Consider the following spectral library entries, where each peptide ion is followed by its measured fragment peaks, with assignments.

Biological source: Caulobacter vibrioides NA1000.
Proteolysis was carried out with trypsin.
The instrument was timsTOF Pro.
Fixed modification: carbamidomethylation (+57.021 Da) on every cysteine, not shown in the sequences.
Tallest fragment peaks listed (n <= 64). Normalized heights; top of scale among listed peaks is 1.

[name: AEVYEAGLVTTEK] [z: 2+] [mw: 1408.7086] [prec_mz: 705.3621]
173.089,"0.25" (a2)
227.173,"0.15"
283.136,"0.17"
300.150,"0.25" (b3)
313.102,"0.15"
353.179,"0.14"
357.178,"0.12"
364.151,"0.18" (int(YEA))
377.207,"0.15" (y3)
382.247,"0.20"
384.165,"0.15"
384.178,"0.14"
388.245,"0.14"
389.173,"0.19"
399.189,"0.12"
401.208,"0.17"
413.203,"0.12"
417.214,"0.15"
459.760,"0.12"
463.222,"0.34" (b4)
464.212,"0.20"
473.212,"0.18"
478.250,"0.32" (y4)
524.241,"0.19"
524.266,"0.18"
554.309,"0.12"
555.267,"0.17"
555.790,"0.15" (y10²⁺)
577.321,"0.18" (y5)
585.789,"0.14"
596.826,"0.17"
628.304,"0.12"
631.818,"0.14"
652.338,"0.12"
659.313,"0.12"
663.291,"0.18" (b6)
672.372,"0.35"
683.294,"0.19"
687.835,"0.15"
697.822,"0.18"
707.345,"0.71"
734.343,"0.16"
743.421,"0.17"
746.382,"0.17"
747.424,"0.65" (y7)
767.346,"0.13"
790.384,"0.12"
796.437,"0.16"
818.458,"0.30" (y8)
819.467,"0.53"
870.313,"0.16"
872.461,"0.13"
880.387,"0.13"
886.524,"0.13"
909.437,"0.26"
921.476,"0.12"
947.502,"0.42" (y9)
951.433,"0.12"
1074.584,"0.12"
1110.567,"1.00" (y10)
1175.610,"0.13"
1186.618,"0.24"
1209.624,"0.14" (y11)
1299.718,"0.16"
END
Reliability: 99%

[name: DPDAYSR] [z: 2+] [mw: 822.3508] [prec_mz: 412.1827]
210.088,"0.03"
227.111,"0.04"
231.061,"0.03"
244.142,"0.09" (y2-H2O)
245.119,"0.03"
253.112,"0.05"
263.159,"0.03"
269.096,"0.04"
276.095,"0.03"
281.056,"0.03"
290.638,"0.04"
292.160,"0.04"
293.071,"0.08"
294.112,"0.03"
305.158,"0.03"
310.101,"0.05" (b3-H2O)
328.110,"0.07" (b3)
332.120,"0.04"
336.175,"0.04"
344.170,"0.05"
345.666,"0.04" (y6-H2O²⁺)
346.180,"0.05"
351.161,"0.06"
354.667,"0.07" (y6²⁺)
359.138,"0.04"
371.185,"0.03"
382.686,"0.03"
385.172,"0.03"
390.178,"0.09"
408.187,"0.10" (y3-NH3)
410.193,"0.03"
410.215,"0.03"
425.204,"0.04"
425.219,"0.17" (y3)
426.214,"0.09"
435.201,"0.04"
447.192,"0.04"
465.194,"0.05"
479.222,"0.05" (y4-NH3)
482.215,"0.14"
488.256,"0.04"
496.252,"0.49" (y4)
506.236,"0.04"
516.201,"0.04"
530.239,"0.05"
545.271,"0.04"
565.234,"0.03"
575.251,"0.03"
576.233,"0.04"
577.274,"0.05"
579.268,"0.77"
593.264,"0.06" (y5-H2O)
594.277,"0.05"
611.253,"0.05"
611.278,"1.00" (y5)
621.261,"0.06"
621.298,"0.04"
622.273,"0.09"
658.325,"0.05"
666.307,"0.18"
710.356,"0.03"
719.351,"0.03"
805.361,"0.04"
822.400,"0.39"
END
Reliability: 99%

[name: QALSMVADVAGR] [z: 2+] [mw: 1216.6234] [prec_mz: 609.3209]
208.143,"0.03"
232.139,"0.02" (y2)
254.152,"0.02"
268.164,"0.04"
286.136,"0.07"
295.177,"0.03" (b3-H2O)
296.159,"0.09" (b3-NH3)
302.102,"0.02"
303.177,"0.07" (y3)
313.163,"0.02"
313.186,"0.13" (b3)
314.194,"0.13"
332.162,"0.03" (int(LSM))
355.201,"0.07"
364.199,"0.08"
365.181,"0.27"
373.132,"0.02"
382.209,"0.07" (b4-H2O)
383.193,"0.12" (b4-NH3)
402.246,"0.28" (y4)
415.183,"0.04"
420.226,"0.06"
433.273,"0.03"
438.241,"0.06"
454.264,"0.03"
458.227,"0.03"
468.226,"0.04"
474.240,"0.02"
496.225,"0.09"
502.273,"0.03"
511.291,"0.03"
514.232,"0.05" (b5-NH3)
514.247,"0.08"
517.271,"0.23" (y5)
540.266,"0.02"
541.237,"0.03"
550.330,"0.13"
583.313,"0.02"
585.282,"0.03"
588.310,"0.67" (y6)
595.284,"0.02"
599.866,"0.04"
602.313,"0.02"
602.329,"0.03" (a6)
613.321,"0.03"
630.324,"0.02" (b6)
666.323,"0.03"
667.370,"0.02"
687.379,"0.75" (y7)
697.360,"0.02"
798.387,"0.04" (b8-H2O)
810.438,"0.02"
818.424,"0.41" (y8)
887.438,"0.06" (y9-H2O)
905.451,"0.57" (y9)
907.488,"0.08"
1000.518,"0.04" (y10-H2O)
1018.537,"0.38" (y10)
1089.563,"0.12" (y11)
1099.649,"0.12"
1100.654,"0.16"
1166.612,"0.03"
1181.628,"0.09"
1199.622,"1.00"
END
Reliability: 99%

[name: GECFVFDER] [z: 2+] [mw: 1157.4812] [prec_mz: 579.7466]
200.105,"0.11"
220.153,"0.16"
251.113,"0.11"
271.136,"0.13"
273.108,"0.10"
280.107,"0.14"
290.082,"0.16"
304.161,"0.21" (y2)
323.043,"0.11"
347.090,"0.20"
368.122,"0.13"
379.172,"0.11"
380.184,"0.13"
382.201,"0.51"
402.166,"0.12" (y3-NH3)
406.698,"0.12" (y6²⁺)
431.229,"0.12"
445.291,"0.18"
459.234,"0.11"
465.718,"0.11"
475.215,"0.32"
480.571,"0.19"
487.216,"0.20"
494.297,"0.10"
506.262,"0.17"
507.270,"0.20"
522.303,"0.11"
536.267,"0.11"
545.336,"0.45"
545.351,"0.15"
547.344,"0.28"
548.152,"0.11"
549.229,"0.15" (y4-NH3)
559.307,"0.28"
565.384,"0.11"
566.257,"0.94" (y4)
570.120,"0.13"
572.330,"0.13"
573.304,"0.15"
609.365,"0.18"
627.375,"0.11"
642.852,"0.11"
644.407,"0.48"
664.340,"0.11"
665.324,"1.00" (y5)
676.356,"0.31"
720.403,"0.15"
728.347,"0.10"
743.434,"0.24"
751.626,"0.12"
753.381,"0.21"
757.488,"0.18"
763.908,"0.15"
812.391,"0.50" (y6)
846.518,"0.37"
859.526,"0.15"
860.456,"0.11"
873.462,"0.26"
972.430,"0.17" (y7)
973.420,"0.22"
985.564,"0.15"
1003.579,"0.11"
1019.541,"0.14"
1117.594,"0.12"
END
Reliability: 99%